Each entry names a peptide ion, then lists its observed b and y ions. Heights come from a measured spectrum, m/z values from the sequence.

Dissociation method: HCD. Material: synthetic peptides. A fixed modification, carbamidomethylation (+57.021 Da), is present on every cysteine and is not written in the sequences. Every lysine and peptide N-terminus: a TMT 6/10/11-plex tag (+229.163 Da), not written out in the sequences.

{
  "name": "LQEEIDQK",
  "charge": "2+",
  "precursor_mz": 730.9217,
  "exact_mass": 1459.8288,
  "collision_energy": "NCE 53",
  "peak_list": [[343.254,100,"b1"],[376.276,25,"y1"],[471.313,48,"b2"],[504.334,21,"y2"],[600.355,30,"b3"],[619.361,5,"y3"],[729.398,14,"b4"],[732.445,1,"y4"],[842.482,1,"b5"],[957.509,4,"b6"]]
}

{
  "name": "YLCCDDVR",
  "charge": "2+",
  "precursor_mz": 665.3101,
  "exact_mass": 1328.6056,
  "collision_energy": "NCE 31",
  "peak_list": [[175.119,9,"y1"],[274.187,100,"y2"],[389.214,9,"y3"],[393.234,9,"b1"],[506.318,7,"b2"],[664.272,1,"y5"],[666.348,5,"b3"],[824.303,3,"y6"],[826.379,2,"b4"],[937.387,7,"y7"],[941.406,13,"b5"],[1056.433,87,"b6"],[1155.501,4,"b7"]]
}

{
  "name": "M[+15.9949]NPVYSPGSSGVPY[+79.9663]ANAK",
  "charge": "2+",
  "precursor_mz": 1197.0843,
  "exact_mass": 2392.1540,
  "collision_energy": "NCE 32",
  "peak_list": [[376.276,33,"y1"],[377.206,18,"b1"],[447.313,22,"y2"],[491.249,34,"b2"],[561.356,16,"y3"],[588.301,6,"b3"],[632.393,16,"y4"],[687.370,22,"b4"],[850.433,35,"b5"],[937.465,39,"b6"],[972.475,100,"y6"],[1071.544,5,"y7"],[1128.565,12,"y8"],[1215.597,11,"y9"],[1302.629,6,"y10"],[1359.651,18,"y11"],[1421.693,19,"b12"],[1456.703,43,"y12"],[1543.735,18,"y13"],[1706.799,8,"y14"],[1902.920,8,"y16"]]
}

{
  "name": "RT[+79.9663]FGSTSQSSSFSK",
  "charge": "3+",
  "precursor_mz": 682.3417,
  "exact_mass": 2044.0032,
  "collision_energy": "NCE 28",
  "peak_list": [[284.146,19,"b2++"],[357.681,5,"b3++"],[376.276,46,"y1"],[386.191,23,"b4++"],[429.707,15,"b5++"],[463.308,100,"y2"],[480.231,10,"b6++"],[523.747,7,"b7++"],[567.285,6,"b2"],[587.776,39,"b8++"],[610.376,67,"y3"],[631.292,26,"b9++"],[674.808,11,"b10++"],[697.408,74,"y4"],[718.324,14,"b11++"],[739.870,19,"y12++"],[784.440,52,"y5"],[791.859,6,"b12++"],[871.472,77,"y6"],[999.531,16,"y7"],[1086.563,12,"y8"],[1187.611,7,"y9"],[1274.643,5,"y10"],[1478.732,7,"y12"]]
}